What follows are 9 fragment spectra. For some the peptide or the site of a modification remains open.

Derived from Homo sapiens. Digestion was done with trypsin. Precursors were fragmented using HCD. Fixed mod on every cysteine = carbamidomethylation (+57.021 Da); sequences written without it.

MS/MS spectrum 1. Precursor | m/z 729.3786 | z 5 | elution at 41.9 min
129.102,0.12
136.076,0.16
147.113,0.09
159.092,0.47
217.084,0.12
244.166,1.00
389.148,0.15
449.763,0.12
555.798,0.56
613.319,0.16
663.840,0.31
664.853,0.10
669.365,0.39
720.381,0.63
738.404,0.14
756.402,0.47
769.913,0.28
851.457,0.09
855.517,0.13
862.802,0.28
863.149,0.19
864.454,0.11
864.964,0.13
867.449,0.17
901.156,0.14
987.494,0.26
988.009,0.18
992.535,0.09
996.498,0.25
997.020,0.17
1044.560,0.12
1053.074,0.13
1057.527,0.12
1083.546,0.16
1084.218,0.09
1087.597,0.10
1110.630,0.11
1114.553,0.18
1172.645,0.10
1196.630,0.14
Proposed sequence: NRPTSISWDGLDSGKLYTLVLTDPDAPSRKDPK (prob. 90%)
Fragment matches: 147.11 (y1+ +K), 244.17 (y2+ +P), 449.76 (y8++), 555.80 (y10++ +PD), 613.32 (y11++ +D), 663.84 (y12++ +T), 720.38 (y13++ +L), 769.91 (y14++ +V), 862.80 (y24+++), 901.16 (y25+++ +D), 669.37 (b6+), 756.40 (b7+ +S), 1057.53 (b9+ +WD), 864.45 (b16++), 996.50 (b18++ +YT), 129.10 (y1-H2O+), 987.49 (b18-H2O++), 217.08 (internal-TD), 389.15 (internal-SWD), 136.08 (imm. Y), 159.09 (imm. W)

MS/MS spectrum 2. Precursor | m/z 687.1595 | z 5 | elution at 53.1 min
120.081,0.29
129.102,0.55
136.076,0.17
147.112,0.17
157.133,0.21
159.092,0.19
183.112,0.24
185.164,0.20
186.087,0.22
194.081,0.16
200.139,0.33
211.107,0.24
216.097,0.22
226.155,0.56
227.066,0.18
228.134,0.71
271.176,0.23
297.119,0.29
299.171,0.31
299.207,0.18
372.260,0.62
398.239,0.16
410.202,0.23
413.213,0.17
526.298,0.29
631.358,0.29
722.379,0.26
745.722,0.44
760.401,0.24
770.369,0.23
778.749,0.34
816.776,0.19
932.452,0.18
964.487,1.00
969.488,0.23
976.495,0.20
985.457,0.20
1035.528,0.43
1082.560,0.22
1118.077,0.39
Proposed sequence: VQGGALEDSQLVAGVAFKKTFSYAGFEMQPKK (prob. 90%)
Fragment matches: 147.11 (y1+ +K), 372.26 (y3+ +PK), 631.36 (y5+ +MQ), 760.40 (y6+ +E), 964.49 (y8+ +GF), 1035.53 (y9+ +A), 1082.56 (y19++), 1118.08 (y20++ +A), 745.72 (y20+++), 778.75 (y21+++ +V), 969.49 (y26+++), 228.13 (b2+ +VQ), 413.21 (b5+ +GGA), 526.30 (b6+ +L), 770.37 (b8+ +ED), 985.46 (b10+ +SQ), 129.10 (y1-H2O+), 211.11 (b2-NH3+), 200.14 (a2+), 186.09 (internal-QG), 216.10 (internal-SQ), 226.16 (internal-PK), 299.17 (internal-GGAL), 120.08 (imm. F), 136.08 (imm. Y)

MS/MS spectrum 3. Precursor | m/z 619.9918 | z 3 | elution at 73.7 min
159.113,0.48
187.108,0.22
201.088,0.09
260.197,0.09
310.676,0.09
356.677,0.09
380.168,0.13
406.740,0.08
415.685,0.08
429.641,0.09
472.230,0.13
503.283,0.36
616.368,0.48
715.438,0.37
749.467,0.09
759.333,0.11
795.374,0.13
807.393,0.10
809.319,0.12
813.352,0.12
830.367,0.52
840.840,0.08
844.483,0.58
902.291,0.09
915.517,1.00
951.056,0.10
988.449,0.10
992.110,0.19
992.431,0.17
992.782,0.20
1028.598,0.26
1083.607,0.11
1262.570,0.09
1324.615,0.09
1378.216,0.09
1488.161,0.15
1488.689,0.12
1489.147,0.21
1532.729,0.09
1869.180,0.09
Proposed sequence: SVQNDSQAIAEVLN[+0.9840]QLK (prob. 65%); SVQNDSQAIAEVLNQ[+0.9840]LK (prob. 35%)
Fragment matches (first sequence): 260.20 (y2+ +LK), 503.28 (y4+ +N[+0.9840]Q), 616.37 (y5+ +L), 715.44 (y6+ +V), 844.48 (y7+ +E), 915.52 (y8+ +A), 1028.60 (y9+ +I), 187.11 (b2+ +SV), 759.33 (b7+), 830.37 (b8+ +A), 159.11 (a2+), 201.09 (internal-AE)

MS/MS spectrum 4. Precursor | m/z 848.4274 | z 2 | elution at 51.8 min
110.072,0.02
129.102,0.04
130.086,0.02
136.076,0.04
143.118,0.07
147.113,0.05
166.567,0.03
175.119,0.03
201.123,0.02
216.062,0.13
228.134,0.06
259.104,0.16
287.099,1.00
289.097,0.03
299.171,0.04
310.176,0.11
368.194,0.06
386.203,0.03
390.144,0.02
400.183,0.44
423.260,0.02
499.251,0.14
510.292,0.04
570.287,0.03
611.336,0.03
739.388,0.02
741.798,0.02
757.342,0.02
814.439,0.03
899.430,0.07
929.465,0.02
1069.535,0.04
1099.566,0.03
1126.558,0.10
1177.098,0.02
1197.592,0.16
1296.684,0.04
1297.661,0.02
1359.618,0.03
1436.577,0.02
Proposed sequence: [+43.0058]-GDALVAGGICQTSIYK (prob. 99%)
Fragment matches: 147.11 (y1+ +K), 310.18 (y2+ +Y), 423.26 (y3+ +I), 510.29 (y4+ +S), 611.34 (y5+ +T), 899.43 (y7+ +CQ), 1069.54 (y9+ +GI), 1126.56 (y10+ +G), 1197.59 (y11+ +A), 216.06 (b2+ +[+43.0058]-GD), 287.10 (b3+ +A), 400.18 (b4+ +L), 499.25 (b5+ +V), 570.29 (b6+ +A), 129.10 (y1-H2O+), 130.09 (y1-NH3+), 259.10 (a3+), 201.12 (internal-SI), 228.13 (internal-VAG), 289.10 (internal-CQ), 299.17 (internal-AGGI), 390.14 (internal-CQT), 136.08 (imm. Y)

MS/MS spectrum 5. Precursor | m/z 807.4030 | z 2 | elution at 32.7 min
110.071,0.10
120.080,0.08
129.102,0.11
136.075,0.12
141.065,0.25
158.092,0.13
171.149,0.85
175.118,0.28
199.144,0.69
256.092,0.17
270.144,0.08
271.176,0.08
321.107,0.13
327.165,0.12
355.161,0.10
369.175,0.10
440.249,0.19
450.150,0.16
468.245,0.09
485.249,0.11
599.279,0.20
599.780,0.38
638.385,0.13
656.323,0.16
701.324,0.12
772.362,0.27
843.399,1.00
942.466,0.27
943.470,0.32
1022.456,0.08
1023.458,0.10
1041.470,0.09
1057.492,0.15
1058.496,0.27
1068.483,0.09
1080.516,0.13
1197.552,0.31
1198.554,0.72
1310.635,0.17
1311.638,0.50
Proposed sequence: [+43.0058]-IVIGMDVAASEFYR (prob. 99%)
Fragment matches: 175.12 (y1+ +R), 485.25 (y3+ +FY), 701.32 (y5+ +SE), 772.36 (y6+ +A), 843.40 (y7+ +A), 942.47 (y8+ +V), 1057.49 (y9+ +D), 158.09 (y1-NH3+), 129.10 (a1+), 120.08 (imm. F), 136.08 (imm. Y), 943.47 (y8+ iso1)

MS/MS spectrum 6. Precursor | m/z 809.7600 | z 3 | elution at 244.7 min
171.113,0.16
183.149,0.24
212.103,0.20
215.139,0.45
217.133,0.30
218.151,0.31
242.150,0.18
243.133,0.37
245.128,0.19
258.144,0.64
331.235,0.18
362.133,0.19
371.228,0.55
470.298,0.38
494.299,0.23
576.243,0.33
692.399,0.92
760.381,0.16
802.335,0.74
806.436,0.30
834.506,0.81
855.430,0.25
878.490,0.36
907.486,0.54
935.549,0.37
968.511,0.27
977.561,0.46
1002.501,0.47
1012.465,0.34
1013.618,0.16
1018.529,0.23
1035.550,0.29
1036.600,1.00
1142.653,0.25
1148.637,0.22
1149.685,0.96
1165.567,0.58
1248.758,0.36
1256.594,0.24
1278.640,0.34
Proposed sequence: LEAYQHLFYLLQTNPTYLAK at M+1 (prob. 90%)
Fragment matches: 218.15 (y2+ +AK), 331.24 (y3+ +L), 494.30 (y4+ +Y), 692.40 (y6+ +PT), 806.44 (y7+ +N), 907.49 (y8+ +T), 1035.55 (y9+ +Q), 1148.64 (y10+ +L), 243.13 (b2+ +LE), 855.43 (b7+), 1002.50 (b8+ +F), 1165.57 (b9+ +Y), 1278.64 (b10+ +L), 1018.53 (y9-NH3+), 215.14 (a2+)

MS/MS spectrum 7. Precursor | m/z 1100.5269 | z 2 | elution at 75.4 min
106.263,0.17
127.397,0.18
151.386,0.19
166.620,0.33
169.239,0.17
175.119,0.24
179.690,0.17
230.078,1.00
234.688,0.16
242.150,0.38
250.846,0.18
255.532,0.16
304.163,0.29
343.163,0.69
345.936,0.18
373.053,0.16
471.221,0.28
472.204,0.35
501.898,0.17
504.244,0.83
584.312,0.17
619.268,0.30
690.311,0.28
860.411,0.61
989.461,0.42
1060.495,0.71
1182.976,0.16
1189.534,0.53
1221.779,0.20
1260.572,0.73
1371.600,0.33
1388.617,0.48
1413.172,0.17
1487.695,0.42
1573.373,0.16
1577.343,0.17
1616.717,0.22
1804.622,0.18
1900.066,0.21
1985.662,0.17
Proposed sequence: NDLQLQ[+0.9840]VQAEAEGLADAEER (prob. 60%); NDLQ[+0.9840]LQVQAEAEGLADAEER (prob. 35%)
Fragment matches (first sequence): 175.12 (y1+ +R), 304.16 (y2+ +E), 504.24 (y4+ +AE), 619.27 (y5+ +D), 690.31 (y6+ +A), 860.41 (y8+ +GL), 989.46 (y9+ +E), 1060.50 (y10+ +A), 1189.53 (y11+ +E), 1260.57 (y12+ +A), 1388.62 (y13+ +Q), 1487.70 (y14+ +V), 230.08 (b2+ +ND), 343.16 (b3+ +L), 471.22 (b4+ +Q), 584.31 (b5+ +L), 1371.60 (y13-NH3+), 242.15 (internal-LQ)

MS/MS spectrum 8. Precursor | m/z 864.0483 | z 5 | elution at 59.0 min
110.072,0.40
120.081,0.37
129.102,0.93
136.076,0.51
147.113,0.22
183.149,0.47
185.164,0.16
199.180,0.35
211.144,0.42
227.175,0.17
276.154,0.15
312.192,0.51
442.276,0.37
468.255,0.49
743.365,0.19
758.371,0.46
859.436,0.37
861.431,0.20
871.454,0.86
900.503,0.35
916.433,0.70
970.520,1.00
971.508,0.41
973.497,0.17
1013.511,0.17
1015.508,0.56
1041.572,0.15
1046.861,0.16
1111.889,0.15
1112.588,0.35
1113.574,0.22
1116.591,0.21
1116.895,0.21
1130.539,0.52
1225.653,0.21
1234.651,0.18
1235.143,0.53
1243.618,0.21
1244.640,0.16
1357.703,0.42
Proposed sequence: SNEGKELLVPLTSSMYVPGKLHDVEHVLIDVGTGYYVEK (prob. 90%)
Fragment matches: 147.11 (y1+ +K), 276.15 (y2+ +E), 859.44 (y7+), 916.43 (y8+ +G), 1015.51 (y9+ +V), 1130.54 (y10+ +D), 1243.62 (y11+ +I), 861.43 (y15++), 1234.65 (y22++), 758.37 (b7+), 871.45 (b8+ +L), 970.52 (b9+ +V), 973.50 (b18++), 129.10 (y1-H2O+), 1225.65 (y22-H2O++), 1113.57 (b21-H2O++), 183.15 (internal-PL-CO), 199.18 (internal-LL-CO), 211.14 (internal-PL), 227.18 (internal-LL), 312.19 (internal-PLT), 110.07 (imm. H), 136.08 (imm. Y)

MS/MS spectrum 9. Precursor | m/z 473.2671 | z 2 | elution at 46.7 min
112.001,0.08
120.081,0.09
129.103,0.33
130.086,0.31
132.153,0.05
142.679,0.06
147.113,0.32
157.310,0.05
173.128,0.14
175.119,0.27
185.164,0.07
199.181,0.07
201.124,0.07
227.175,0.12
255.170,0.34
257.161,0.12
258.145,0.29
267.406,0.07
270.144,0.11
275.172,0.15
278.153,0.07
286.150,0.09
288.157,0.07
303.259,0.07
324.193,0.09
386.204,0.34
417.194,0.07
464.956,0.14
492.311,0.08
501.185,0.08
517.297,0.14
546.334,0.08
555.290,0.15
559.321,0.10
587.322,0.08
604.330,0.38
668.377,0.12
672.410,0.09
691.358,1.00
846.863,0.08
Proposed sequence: [+42.0106]-VISSIEQK (prob. 50%); [+42.0106]-VLSSIEQK (prob. 50%)
Fragment matches (first sequence): 147.11 (y1+ +K), 275.17 (y2+ +Q), 517.30 (y4+ +IE), 604.33 (y5+ +S), 691.36 (y6+ +S), 255.17 (b2+ +[+42.0106]-VI), 129.10 (y1-H2O+), 130.09 (y1-NH3+), 257.16 (y2-H2O+), 258.15 (y2-NH3+), 386.20 (y3-H2O+), 324.19 (b3-H2O+), 227.18 (a2+), 173.13 (internal-IS-CO), 201.12 (internal-IS), 270.14 (internal-ISS-H2O), 288.16 (internal-ISS), 417.19 (internal-SSIE)